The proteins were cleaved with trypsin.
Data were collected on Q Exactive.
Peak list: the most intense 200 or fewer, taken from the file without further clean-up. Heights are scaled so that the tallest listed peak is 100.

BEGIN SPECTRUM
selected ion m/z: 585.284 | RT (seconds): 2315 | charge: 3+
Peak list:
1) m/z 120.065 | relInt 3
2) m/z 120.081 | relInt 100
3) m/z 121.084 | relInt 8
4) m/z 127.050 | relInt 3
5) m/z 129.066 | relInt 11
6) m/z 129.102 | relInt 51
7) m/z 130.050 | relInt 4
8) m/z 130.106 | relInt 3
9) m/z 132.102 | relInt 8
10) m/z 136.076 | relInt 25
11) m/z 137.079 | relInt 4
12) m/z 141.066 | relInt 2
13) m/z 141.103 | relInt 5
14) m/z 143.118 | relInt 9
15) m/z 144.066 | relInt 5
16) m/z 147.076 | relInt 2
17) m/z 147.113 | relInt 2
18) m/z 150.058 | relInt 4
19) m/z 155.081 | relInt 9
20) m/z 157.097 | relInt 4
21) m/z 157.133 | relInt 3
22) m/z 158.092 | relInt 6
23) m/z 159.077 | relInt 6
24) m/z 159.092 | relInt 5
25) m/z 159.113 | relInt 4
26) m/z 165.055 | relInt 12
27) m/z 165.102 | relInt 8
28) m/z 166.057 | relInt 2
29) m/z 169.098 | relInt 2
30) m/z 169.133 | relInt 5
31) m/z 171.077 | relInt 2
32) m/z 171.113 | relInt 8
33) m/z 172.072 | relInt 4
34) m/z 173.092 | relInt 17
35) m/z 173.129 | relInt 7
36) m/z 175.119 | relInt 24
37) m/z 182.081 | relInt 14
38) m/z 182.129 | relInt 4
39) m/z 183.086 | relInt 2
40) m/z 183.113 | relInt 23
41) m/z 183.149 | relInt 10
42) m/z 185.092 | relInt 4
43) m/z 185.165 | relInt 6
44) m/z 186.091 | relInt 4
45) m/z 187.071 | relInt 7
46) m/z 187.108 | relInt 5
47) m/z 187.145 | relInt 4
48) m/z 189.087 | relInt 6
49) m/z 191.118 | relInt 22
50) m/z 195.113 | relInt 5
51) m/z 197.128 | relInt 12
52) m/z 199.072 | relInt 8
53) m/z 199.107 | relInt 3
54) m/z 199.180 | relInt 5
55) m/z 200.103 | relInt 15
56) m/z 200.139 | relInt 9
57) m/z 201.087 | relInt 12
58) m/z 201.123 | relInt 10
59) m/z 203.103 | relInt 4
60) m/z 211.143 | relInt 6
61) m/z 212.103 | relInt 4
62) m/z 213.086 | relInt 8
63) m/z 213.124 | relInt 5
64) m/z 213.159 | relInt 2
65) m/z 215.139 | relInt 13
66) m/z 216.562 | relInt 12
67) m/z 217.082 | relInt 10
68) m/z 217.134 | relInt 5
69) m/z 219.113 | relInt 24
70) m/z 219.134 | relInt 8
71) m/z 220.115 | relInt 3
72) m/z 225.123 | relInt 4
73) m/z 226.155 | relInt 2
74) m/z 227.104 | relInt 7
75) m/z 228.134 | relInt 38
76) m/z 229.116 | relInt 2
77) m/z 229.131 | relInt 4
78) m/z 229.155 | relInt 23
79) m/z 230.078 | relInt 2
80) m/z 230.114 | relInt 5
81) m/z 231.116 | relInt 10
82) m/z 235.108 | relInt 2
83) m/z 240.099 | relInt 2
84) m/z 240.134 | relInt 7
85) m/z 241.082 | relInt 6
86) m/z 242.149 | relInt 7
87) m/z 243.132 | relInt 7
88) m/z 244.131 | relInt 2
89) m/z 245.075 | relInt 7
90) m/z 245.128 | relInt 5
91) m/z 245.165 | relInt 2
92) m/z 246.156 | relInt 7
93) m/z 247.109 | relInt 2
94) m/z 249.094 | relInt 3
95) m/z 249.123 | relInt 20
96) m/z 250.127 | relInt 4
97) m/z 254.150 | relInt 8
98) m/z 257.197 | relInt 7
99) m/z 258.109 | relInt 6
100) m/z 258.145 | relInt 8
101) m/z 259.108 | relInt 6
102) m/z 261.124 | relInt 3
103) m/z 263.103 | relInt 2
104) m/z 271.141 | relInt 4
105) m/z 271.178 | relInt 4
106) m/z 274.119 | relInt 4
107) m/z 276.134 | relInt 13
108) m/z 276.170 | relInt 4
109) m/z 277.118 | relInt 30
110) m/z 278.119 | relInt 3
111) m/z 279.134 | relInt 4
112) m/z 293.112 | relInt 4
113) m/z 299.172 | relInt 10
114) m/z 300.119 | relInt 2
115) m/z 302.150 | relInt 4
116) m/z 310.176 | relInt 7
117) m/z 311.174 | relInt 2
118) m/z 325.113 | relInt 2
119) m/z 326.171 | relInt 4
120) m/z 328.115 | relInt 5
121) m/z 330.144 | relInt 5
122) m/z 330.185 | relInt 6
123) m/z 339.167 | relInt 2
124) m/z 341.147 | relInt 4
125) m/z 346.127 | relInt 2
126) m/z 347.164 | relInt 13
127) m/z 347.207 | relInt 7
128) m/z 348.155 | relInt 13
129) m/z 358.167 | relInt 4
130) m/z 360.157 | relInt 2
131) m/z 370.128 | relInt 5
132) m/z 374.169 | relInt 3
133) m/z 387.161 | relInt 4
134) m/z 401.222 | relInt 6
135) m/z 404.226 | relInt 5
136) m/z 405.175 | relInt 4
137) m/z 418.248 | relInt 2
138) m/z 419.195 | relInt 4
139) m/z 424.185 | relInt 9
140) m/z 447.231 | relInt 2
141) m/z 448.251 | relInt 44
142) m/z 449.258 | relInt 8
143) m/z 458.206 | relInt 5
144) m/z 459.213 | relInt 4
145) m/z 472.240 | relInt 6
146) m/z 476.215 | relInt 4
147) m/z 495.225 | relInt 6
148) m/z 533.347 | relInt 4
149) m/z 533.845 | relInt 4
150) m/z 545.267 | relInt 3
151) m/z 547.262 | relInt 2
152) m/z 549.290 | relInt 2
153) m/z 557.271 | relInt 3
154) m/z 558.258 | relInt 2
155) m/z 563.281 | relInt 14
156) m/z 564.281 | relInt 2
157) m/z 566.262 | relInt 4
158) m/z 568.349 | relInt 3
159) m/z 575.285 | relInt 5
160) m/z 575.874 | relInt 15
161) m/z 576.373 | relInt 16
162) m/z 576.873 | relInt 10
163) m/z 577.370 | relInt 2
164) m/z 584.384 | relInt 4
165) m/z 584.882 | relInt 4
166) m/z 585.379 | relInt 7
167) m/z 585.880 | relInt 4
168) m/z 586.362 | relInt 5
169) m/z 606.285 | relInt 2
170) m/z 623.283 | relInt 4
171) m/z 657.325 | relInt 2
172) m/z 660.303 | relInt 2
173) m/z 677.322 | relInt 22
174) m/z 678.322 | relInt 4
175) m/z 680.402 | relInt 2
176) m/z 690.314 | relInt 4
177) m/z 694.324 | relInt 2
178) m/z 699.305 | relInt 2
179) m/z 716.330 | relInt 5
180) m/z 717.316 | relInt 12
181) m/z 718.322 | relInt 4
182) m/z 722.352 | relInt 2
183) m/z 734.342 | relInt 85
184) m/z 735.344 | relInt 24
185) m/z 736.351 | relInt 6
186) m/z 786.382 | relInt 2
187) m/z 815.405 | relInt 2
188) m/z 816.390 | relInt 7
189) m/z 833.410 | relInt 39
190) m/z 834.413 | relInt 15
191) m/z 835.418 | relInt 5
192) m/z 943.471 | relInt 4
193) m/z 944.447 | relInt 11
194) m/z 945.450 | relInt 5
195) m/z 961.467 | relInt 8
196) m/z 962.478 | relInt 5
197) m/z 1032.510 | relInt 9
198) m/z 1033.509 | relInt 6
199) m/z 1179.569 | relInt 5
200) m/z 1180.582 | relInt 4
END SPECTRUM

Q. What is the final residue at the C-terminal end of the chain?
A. Arginine [R].

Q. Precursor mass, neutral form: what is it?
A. 1752.830 Da, where the mass equals 3 times (m/z − 1.00728).

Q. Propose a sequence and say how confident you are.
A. GAVAFEFAQVGNDTTAR (90%)

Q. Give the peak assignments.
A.
- 120.081: imm(F)
- 121.084: imm(F) isotope
- 129.066: b2
- 158.092: y1-NH3
- 165.102: y3-H2O++
- 175.119: y1
- 200.139: a3
- 228.134: b3
- 229.131: y2-NH3
- 242.149: internal AVA
- 246.156: y2
- 271.141: internal VGN
- 271.178: a4
- 299.172: b4
- 330.144: internal AFE-H2O
- 339.167: y6++
- 347.207: y3
- 348.155: internal AFE
- 424.185: internal FEF
- 448.251: y4
- 449.258: y4 isotope
- 476.215: internal EFAQ
- 495.225: internal AFEF
- 545.267: y5-H2O
- 557.271: b6-H2O
- 563.281: y5
- 564.281: y5 isotope
- 575.285: b6
- 677.322: y6
- 678.322: y6 isotope
- 716.330: y7-H2O
- 717.316: y7-NH3
- 718.322: y7-NH3 isotope
- 722.352: b7
- 734.342: y7
- 735.344: y7 isotope
- 736.351: y7 2nd isotope
- 815.405: y8-H2O
- 816.390: y8-NH3
- 833.410: y8
- 834.413: y8 isotope
- 835.418: y8 2nd isotope
- 944.447: y9-NH3
- 945.450: y9-NH3 isotope
- 961.467: y9
- 962.478: y9 isotope
- 1032.510: y10
- 1033.509: y10 isotope
- 1179.569: y11
- 1180.582: y11 isotope

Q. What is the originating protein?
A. VWFA domain-containing protein (AA0117_g3831, A0A4V1WSI2, Alternaria alternata), residues 449 to 465; the same sequence is also encoded elsewhere (other genes: 1).

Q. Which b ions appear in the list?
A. b2, b3, b4, b6 and b7.

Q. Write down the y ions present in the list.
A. y1, y2, y3, y4, y5, y6, y7, y8, y9, y10 and y11.